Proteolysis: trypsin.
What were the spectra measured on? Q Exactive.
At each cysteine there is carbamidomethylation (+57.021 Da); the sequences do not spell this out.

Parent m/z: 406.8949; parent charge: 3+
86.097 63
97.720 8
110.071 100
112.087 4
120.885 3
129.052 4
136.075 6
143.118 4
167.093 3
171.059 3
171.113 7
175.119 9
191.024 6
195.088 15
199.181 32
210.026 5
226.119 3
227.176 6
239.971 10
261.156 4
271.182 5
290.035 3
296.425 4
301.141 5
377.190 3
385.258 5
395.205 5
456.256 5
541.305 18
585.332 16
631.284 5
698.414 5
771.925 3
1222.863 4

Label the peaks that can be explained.
86.097 is imm L/I, 110.071 is imm H, 112.087 is imm R-17, 143.118 is GL-28 internal, 167.093 is a2, 171.113 is GL internal, 175.119 is y1, 195.088 is b2, 271.182 is y4^2, 377.190 is b4-18, 385.258 is y3, 395.205 is b4, 456.256 is y8^2, 541.305 is y10^2

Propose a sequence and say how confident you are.
HGLSPADRPIR
Reliability: near certain, 99%
Alternative assignments: none

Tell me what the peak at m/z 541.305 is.
The peak at m/z 541.305 comes from y10^2, that is, the last 10 residues (GLSPADRPIR), charge 2+.

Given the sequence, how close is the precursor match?
theoretical_mz=406.8949; error=0.0 ppm.

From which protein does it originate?
Large ribosomal subunit protein uL4m (CHLRE_12g520400v5, A0A2K3D422), residues 301 to 311.